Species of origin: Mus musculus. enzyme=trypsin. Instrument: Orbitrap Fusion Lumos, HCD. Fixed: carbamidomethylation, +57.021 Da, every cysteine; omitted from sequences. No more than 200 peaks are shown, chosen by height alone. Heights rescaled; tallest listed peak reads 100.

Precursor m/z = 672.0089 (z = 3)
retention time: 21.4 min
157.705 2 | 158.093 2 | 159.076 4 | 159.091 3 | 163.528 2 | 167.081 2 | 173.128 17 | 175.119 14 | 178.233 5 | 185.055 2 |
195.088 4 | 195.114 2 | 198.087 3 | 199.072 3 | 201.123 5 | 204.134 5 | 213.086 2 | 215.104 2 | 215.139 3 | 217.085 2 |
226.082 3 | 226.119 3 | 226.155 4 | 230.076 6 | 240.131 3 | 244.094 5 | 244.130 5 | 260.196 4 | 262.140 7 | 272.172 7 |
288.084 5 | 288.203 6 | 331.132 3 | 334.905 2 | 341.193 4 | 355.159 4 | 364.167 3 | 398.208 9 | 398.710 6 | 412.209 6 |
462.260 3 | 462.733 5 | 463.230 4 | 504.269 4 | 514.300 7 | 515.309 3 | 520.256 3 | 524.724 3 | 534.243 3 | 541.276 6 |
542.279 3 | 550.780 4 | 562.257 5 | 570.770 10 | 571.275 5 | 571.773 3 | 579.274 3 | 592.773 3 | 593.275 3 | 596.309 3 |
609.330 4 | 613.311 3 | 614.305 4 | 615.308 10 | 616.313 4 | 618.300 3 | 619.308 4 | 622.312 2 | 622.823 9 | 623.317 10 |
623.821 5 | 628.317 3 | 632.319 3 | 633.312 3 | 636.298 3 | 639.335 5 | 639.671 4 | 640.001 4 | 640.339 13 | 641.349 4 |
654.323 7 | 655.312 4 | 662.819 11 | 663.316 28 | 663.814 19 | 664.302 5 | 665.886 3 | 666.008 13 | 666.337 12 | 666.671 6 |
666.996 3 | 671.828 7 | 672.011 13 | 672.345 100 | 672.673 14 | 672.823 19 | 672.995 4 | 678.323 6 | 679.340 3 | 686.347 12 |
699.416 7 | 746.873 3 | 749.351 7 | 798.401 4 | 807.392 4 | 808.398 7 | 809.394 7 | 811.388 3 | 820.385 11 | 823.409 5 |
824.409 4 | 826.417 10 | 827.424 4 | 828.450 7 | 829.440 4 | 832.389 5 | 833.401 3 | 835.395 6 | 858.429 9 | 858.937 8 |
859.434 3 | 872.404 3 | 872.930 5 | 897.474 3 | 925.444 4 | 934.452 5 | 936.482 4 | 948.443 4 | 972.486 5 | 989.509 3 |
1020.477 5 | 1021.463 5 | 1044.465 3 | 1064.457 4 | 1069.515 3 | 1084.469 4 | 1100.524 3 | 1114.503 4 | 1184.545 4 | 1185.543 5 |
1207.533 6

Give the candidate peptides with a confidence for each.
LSREEAHTTDLKEEIDK (prob. 0.99)

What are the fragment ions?
262.140 is y2 | 504.269 is y4 | 633.312 is y5 | 989.509 is y8 | 596.309 is y10++ | 201.123 is b2 | 615.308 is b5 | 686.347 is b6 | 823.409 is b7 | 412.209 is b7++ | 462.733 is b8++ | 570.770 is b10++ | 820.385 is b14++ | 934.452 is b16++ | 244.130 is y2-H2O | 972.486 is y8-NH3 | 562.257 is b10-NH3++ | 618.300 is b11-H2O++ | 746.873 is b13-H2O++ | 811.388 is b14-H2O++ | 925.444 is b16-H2O++ | 173.128 is a2 | 666.008 is parent-H2O+++ | 672.011 is parent+++ | 463.230 is b8++ isotope | 571.275 is b10++ isotope | 571.773 is b10++ 2nd isotope | 616.313 is b5 isotope | 666.337 is parent-H2O+++ isotope | 666.671 is parent-H2O+++ 2nd isotope | 824.409 is b7 isotope

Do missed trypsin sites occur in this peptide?
Number missed: 2, directly after R3 and K12.

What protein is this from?
Cortactin-binding protein 2 (Cttnbp2, B9EJA2), residues 244 to 260.

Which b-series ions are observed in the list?
b2, b5, b6, b7, b8, b10, b14 and b16.

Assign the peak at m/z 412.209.
m/z 412.209 is b7++: the first 7 residues (LSREEAH), charge 2+.